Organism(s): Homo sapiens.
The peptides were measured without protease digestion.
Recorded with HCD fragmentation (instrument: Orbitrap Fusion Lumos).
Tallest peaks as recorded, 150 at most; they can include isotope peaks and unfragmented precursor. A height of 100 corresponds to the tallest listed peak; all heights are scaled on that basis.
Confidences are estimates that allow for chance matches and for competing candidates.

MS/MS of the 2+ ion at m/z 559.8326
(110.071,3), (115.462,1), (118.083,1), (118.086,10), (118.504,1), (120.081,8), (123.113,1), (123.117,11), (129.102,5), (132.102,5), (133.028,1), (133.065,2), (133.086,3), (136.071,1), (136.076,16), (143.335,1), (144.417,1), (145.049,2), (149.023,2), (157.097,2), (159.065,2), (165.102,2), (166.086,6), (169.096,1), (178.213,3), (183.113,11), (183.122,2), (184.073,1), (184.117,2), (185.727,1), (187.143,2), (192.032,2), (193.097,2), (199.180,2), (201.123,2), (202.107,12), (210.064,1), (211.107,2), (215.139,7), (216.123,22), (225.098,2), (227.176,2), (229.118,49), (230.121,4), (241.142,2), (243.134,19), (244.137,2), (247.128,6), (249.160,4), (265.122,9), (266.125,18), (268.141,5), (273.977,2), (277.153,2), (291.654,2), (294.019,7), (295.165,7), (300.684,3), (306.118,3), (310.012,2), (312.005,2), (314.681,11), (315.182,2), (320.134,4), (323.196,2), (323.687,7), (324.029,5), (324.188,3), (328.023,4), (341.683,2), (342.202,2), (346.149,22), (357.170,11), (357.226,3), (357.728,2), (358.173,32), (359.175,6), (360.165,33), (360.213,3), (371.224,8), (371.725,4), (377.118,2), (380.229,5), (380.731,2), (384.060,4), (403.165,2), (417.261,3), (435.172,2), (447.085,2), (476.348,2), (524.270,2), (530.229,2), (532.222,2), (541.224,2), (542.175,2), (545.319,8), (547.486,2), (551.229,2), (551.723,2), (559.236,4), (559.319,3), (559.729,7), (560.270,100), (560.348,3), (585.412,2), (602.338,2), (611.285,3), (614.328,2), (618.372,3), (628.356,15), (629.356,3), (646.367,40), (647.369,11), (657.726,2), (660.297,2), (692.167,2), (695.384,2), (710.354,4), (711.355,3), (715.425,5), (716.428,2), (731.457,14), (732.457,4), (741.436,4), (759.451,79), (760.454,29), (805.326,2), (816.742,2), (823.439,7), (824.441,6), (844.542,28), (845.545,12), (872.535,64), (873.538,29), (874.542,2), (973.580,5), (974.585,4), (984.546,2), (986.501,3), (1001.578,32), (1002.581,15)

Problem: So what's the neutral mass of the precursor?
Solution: It is 1117.651 Da, since (m/z − 1.00728) × 2 gives that value.

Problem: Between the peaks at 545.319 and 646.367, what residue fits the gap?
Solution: The match is threonine (T): gap 101.048, residue mass 101.048.

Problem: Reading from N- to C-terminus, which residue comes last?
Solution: V, valine.

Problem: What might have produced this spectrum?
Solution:
* RIFQTLLEV - 0.95

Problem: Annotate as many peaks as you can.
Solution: y(1) = 118.09, immonium F = 120.08, int(TL-CO) = 187.14, int(LL-CO) = 199.18, int(TL) = 215.14, int(LL) = 227.18, y(2)-H2O = 229.12, y(2)-H2O isotope = 230.12, int(LE) = 243.13, int(LE) isotope = 244.14, y(2) = 247.13, b(5)-H2O++ = 314.68, b(5)-H2O++ isotope = 315.18, b(5)++ = 323.69, b(5)++ isotope = 324.19, y(3)-H2O = 342.20, y(3) = 360.21, b(6)-H2O++ = 371.22, b(6)-H2O++ isotope = 371.73, b(6)++ = 380.23, b(6)++ isotope = 380.73, b(3) = 417.26, b(4) = 545.32, a(5) = 618.37, b(5)-H2O = 628.36, b(5)-H2O isotope = 629.36, b(5) = 646.37, b(5) isotope = 647.37, a(6) = 731.46, a(6) isotope = 732.46, b(6)-H2O = 741.44, b(6) = 759.45, b(6) isotope = 760.45, a(7) = 844.54, a(7) isotope = 845.55, b(7) = 872.54, b(7) isotope = 873.54, b(7) 2nd isotope = 874.54, a(8) = 973.58, a(8) isotope = 974.59, b(8)-NH3 = 984.55, b(8) = 1001.58, b(8) isotope = 1002.58

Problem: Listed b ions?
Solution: b3, b4, b5, b6, b7 and b8.

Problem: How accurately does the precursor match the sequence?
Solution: The m/z should be 559.8320 in theory, so the error is +1.0 ppm.

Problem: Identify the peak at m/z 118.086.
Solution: m/z 118.086, ion y(1), the last residue (V), charge 1+.